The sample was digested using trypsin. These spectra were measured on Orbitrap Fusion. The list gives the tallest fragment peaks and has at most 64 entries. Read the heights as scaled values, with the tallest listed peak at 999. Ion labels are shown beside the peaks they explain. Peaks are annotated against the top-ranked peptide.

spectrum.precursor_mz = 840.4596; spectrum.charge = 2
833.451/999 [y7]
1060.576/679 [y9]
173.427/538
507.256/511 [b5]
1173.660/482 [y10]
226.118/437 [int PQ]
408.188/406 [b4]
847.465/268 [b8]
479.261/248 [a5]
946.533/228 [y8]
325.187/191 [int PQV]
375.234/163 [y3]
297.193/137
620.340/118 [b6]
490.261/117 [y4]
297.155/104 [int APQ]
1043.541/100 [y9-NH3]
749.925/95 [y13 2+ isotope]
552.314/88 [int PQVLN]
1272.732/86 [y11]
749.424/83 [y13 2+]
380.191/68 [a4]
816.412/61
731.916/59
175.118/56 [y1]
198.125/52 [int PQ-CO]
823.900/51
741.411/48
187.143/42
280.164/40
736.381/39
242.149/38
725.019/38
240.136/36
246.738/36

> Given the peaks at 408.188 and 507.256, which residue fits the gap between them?
They sit 99.068 apart, and that matches valine (V) (residue mass 99.068).

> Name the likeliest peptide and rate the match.
  (-17.03)-QAPQVLNLPFVDSIR, 0.99

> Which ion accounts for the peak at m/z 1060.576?
Peak at m/z 1060.576, assigned y9: the last 9 residues (NLPFVDSIR), charge 1+.

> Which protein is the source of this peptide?
Phosphoribosylaminoimidazolecarboxamide formyltransferase (WMQ36_25980, A0ABV1DDF9, Enterocloster hominis), residues 269 to 283.